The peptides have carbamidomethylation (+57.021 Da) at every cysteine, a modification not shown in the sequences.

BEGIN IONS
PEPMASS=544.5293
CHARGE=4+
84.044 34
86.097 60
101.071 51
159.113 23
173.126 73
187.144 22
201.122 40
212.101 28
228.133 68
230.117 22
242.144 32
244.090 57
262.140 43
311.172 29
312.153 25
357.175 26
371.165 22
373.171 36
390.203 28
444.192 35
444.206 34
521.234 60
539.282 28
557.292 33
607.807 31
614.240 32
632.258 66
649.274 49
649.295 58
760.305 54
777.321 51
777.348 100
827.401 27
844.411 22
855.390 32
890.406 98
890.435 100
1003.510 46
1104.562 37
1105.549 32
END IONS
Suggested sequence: TVQDLTSVVQTLLQQMQDK, probability 99%
Modified residues: none; Chemical formula: C92H159N25O33S; Monoisotopic mass: 2174.1253 Da; Intensity explained: 68%; Cleavages seen: 11 of 18; Neutral mass: 2174.088 Da; Residues whose order the peaks leave open: T1-V2, Q3-D4, T6-Q10, D18-K19
What each peak is: y6 = 777.35, y7 = 890.44, a2 = 173.13, int VQ = 228.13, y5-NH3 = 632.26, immonium L/I = 86.10, y4 = 521.23, y5 = 649.30, int QD = 244.09, immonium Q = 101.07, y8 = 1003.51, y2 = 262.14, b2 = 201.12, y9 = 1104.56, y3-NH3 = 373.17, b4 = 444.21, immonium Q-NH3 = 84.04, b5 = 557.29, y10-H2O++ = 607.81, b3-H2O = 311.17, y3 = 390.20, b5-H2O = 539.28, b8-NH3 = 827.40, int QDL = 357.18, b3-NH3 = 312.15

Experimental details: Taxon: Homo sapiens. Sample details: strain: 201B7 induced pluripotent stem cell line (passage 32); material: cell lysate tryptic digest. Cleaved with trypsin. Mass spectrometer: TripleTOF 5600.